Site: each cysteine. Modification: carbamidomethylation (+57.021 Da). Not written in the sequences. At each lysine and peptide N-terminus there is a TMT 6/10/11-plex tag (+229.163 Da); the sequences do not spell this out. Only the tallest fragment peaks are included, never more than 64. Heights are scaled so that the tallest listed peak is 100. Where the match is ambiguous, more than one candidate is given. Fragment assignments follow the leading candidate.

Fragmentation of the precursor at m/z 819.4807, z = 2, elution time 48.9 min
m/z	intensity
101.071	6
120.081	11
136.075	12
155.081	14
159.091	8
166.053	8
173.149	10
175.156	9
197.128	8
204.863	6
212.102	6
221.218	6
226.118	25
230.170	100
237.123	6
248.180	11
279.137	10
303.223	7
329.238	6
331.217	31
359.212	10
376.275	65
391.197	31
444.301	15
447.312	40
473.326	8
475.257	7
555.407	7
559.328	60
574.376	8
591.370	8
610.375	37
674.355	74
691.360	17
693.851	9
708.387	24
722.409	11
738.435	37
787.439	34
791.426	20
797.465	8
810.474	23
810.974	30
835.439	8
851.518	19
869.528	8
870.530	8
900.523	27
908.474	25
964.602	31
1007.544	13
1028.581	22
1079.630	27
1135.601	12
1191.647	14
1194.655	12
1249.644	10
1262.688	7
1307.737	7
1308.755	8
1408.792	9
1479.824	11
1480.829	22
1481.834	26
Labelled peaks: 376.275: y1 +K; 447.312: y2 +A; 610.375: y3 +Y; 738.435: y4 +Q; 851.518: y5 +I; 964.602: y6 +L; 1079.630: y7 +D; 1194.655: y8 +D; 1307.737: y9 +L; 331.217: b1 +T; 444.301: b2 +L; 559.328: b3 +D; 674.355: b4 +D; 787.439: b5 +L; 900.523: b6 +I; 1028.581: b7 +Q; 1191.647: b8 +Y; 1262.688: b9 +A; 303.223: a1; 810.474: p-18(2+); 101.071: imm(Q); 136.075: imm(Y); 230.170: tag ion; 810.974: p-18(2+) isotope
Ranking:
* TLDDLIQYAK	near certain, 99%
Share of listed intensity explained: 61% | Backbone bonds with an ion: 9 of 9 | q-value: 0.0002 | Taxon: Oceanidesulfovibrio marinus | Observed mass: 1636.947 Da | Stretches of unproven order: none

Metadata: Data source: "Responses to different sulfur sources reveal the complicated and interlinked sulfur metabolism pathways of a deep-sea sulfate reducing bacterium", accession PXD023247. The sample originates from Oceanidesulfovibrio marinus. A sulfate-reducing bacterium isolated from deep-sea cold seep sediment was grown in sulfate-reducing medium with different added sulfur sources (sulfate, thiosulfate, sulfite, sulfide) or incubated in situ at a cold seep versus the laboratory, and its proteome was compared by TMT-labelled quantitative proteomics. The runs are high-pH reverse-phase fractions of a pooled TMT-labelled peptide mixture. Conditions of this sample: run type: fraction series; strain: CS1; material: cells. Digestion protease: trypsin. Note that the data were acquired on Q Exactive Plus with HCD fragmentation.